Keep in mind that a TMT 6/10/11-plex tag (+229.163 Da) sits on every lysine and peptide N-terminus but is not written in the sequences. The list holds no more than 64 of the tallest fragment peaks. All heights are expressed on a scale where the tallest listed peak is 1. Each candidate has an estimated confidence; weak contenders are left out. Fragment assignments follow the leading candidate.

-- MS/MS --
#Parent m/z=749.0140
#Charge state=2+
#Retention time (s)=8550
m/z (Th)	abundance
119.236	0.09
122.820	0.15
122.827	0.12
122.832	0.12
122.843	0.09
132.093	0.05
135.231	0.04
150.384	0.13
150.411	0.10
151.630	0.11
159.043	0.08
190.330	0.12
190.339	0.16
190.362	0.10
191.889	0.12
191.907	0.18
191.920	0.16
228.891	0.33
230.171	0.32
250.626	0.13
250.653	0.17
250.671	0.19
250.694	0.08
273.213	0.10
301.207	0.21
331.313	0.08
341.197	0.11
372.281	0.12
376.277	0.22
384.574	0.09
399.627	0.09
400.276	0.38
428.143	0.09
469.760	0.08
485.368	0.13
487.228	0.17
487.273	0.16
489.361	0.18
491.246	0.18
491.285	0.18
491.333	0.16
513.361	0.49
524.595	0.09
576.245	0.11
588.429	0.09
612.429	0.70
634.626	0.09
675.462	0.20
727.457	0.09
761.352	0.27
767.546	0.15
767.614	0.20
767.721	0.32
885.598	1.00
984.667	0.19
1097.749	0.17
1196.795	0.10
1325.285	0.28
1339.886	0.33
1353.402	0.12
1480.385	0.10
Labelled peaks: tag ion 230.171, a1+ 273.213, b1+ 301.207, a2+ 372.281, y1+ 376.277, b2+ 400.276, a3+ 485.368, y2+ 489.361, b3+ 513.361, y3+ 588.429, b4+ 612.429, y4+ 675.462, y6+ 885.598, y7+ 984.667, y8+ 1097.749
ID: AVIVPLSVLK
Certainty: 0.99
Close rivals: none in contention
Modified residues: only the fixed ones; Molecular formula: C66[13C]8H131N13[15N]2O16; Calculated monoisotopic mass: 1496.0107 Da; Error: +1.8 ppm; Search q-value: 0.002

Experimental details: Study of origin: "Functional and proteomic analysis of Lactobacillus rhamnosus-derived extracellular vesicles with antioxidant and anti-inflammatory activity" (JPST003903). The sample comes from Lacticaseibacillus rhamnosus. The sample: strain: BS-Pro-8 (KCTC 15876BP); material: bacterial vesicles (extracellular vesicles and cell-derived vesicles, pooled); method: TMT 6-plex, nano-LC C18, Orbitrap Exploris 480; tmt channels: extracellular vesicles and cell-derived vesicles. Proteolytic enzyme: trypsin. Dissociation method: HCD.